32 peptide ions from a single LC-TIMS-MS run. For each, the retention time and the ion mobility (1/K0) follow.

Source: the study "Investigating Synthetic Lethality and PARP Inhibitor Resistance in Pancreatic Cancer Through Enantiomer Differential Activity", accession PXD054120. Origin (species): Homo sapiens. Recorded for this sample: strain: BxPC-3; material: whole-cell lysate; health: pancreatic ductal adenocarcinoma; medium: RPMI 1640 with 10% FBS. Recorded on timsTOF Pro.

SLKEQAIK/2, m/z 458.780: 7.6 min, 1/K0 0.827
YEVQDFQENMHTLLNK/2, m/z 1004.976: 39.3 min, 1/K0 1.169
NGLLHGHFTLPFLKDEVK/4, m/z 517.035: 39.3 min, 1/K0 0.834
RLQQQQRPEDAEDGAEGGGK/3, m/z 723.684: 12.5 min, 1/K0 0.909
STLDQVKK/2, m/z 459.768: 7.8 min, 1/K0 0.801
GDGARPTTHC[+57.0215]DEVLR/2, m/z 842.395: 14.9 min, 1/K0 1.052
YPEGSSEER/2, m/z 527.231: 11.8 min, 1/K0 0.845
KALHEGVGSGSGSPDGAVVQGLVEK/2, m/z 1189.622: 26.9 min, 1/K0 1.233
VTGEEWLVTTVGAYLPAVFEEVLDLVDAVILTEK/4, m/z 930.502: 59.0 min, 1/K0 1.127
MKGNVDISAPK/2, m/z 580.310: 17.6 min, 1/K0 0.910
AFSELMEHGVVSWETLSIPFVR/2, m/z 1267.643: 57.3 min, 1/K0 1.344
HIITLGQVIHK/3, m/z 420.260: 26.2 min, 1/K0 0.757
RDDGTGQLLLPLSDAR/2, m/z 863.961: 37.5 min, 1/K0 1.093
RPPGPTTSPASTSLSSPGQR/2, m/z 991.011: 19.9 min, 1/K0 1.157
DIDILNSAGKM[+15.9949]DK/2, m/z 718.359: 27.3 min, 1/K0 0.981
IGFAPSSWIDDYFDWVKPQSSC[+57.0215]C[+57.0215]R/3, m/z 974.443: 57.5 min, 1/K0 1.010
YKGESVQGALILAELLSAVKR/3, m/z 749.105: 52.6 min, 1/K0 1.008
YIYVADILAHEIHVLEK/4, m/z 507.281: 52.3 min, 1/K0 0.798
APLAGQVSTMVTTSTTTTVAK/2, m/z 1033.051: 30.1 min, 1/K0 1.218
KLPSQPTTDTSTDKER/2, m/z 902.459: 14.0 min, 1/K0 1.086
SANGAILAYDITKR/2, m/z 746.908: 29.9 min, 1/K0 1.094
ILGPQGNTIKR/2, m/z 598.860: 17.2 min, 1/K0 0.926
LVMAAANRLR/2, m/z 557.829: 36.6 min, 1/K0 0.917
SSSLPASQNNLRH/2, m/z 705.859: 15.6 min, 1/K0 1.005
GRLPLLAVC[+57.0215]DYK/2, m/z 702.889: 34.2 min, 1/K0 1.005
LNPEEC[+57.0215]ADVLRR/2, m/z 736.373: 26.2 min, 1/K0 1.024
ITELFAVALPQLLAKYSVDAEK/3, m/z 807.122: 52.5 min, 1/K0 1.020
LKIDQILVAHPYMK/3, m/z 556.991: 35.7 min, 1/K0 0.879
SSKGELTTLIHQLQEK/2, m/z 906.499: 33.9 min, 1/K0 1.170
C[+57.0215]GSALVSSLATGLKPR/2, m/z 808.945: 34.1 min, 1/K0 1.148
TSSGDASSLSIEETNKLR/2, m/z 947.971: 25.9 min, 1/K0 1.190
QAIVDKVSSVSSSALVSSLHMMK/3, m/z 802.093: 42.4 min, 1/K0 1.092